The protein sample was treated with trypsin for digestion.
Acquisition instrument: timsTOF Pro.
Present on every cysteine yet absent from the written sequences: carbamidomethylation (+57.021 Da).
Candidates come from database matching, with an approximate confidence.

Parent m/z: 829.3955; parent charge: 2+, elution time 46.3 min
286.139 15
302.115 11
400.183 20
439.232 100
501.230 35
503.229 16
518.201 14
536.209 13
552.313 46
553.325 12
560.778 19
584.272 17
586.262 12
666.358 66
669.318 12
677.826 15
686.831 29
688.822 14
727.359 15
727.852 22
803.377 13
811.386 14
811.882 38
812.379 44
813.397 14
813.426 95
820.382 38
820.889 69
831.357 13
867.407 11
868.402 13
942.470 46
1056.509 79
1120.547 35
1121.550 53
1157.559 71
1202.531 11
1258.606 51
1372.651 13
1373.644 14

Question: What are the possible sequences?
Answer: GEVNTTNEFNIYTR, probability 99%

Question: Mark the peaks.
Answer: 286.14 (b3), 400.18 (b4), 439.23 (y3), 501.23 (b5), 552.31 (y4), 584.27 (b6-H2O), 666.36 (y5), 677.83 (y11-H2O++), 686.83 (y11++), 727.36 (y12-H2O++), 727.85 (y12-NH3++), 813.43 (y6), 820.38 (parent-H2O++), 820.89 (parent-NH3++), 942.47 (y7), 1056.51 (y8), 1157.56 (y9), 1202.53 (b11-NH3), 1258.61 (y10), 1372.65 (y11), 1373.64 (y11 isotope)

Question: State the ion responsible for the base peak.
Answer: That's y3 at m/z 439.232, in other words the last 3 residues (YTR), charge 1+.

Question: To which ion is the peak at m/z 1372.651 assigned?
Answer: You are looking at y11 at m/z 1372.651, which corresponds to the last 11 residues (NTTNEFNIYTR), charge 1+.